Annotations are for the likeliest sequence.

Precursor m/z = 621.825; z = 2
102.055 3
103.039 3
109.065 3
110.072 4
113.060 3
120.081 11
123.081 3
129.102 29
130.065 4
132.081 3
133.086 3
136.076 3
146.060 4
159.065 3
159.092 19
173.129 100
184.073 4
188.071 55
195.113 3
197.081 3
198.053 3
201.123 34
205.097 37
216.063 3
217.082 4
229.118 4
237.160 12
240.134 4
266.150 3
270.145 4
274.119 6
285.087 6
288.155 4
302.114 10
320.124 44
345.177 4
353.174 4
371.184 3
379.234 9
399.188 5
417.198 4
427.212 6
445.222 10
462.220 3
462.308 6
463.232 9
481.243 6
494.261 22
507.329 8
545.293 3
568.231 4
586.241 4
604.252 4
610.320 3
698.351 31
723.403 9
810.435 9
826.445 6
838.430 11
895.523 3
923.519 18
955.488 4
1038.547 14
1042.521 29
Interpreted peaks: 205.10: y(1); 320.12: y(2); 698.35: y(6); 826.45: y(7); 955.49: y(8); 1042.52: y(9); 201.12: b(2); 288.16: b(3); 417.20: b(4); 545.29: b(5); 810.44: b(8); 923.52: b(9); 1038.55: b(10); 302.11: y(2)-H2O; 270.15: b(3)-H2O; 399.19: b(4)-H2O; 173.13: a(2); 895.52: a(9); 195.11: PP internal; 217.08: SE internal; 229.12: ID internal; 266.15: PPA internal; 345.18: SEK internal; 379.23: PPAI internal; 494.26: PPAID internal; 102.06: immonium E; 159.09: immonium W
Putative peptide: SLSEKPPAIDW 0.99
Modifications: none
Explained intensity: 62%
Backbone bonds with an ion: 7 of 10
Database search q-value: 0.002
Protein match: ATP synthase peripheral stalk subunit d, mitochondrial (Atp5pd, Q9DCX2)
Taxon: Mus musculus
Stretches of unproven order: S1-L2, P6-A8

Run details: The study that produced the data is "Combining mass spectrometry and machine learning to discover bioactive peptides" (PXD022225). Organism of origin: Mus musculus. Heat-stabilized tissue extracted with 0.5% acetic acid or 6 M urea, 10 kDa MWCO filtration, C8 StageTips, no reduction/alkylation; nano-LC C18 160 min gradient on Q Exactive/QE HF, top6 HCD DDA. The peptides were analyzed without enzymatic digestion. Fragmentation was carried out by HCD.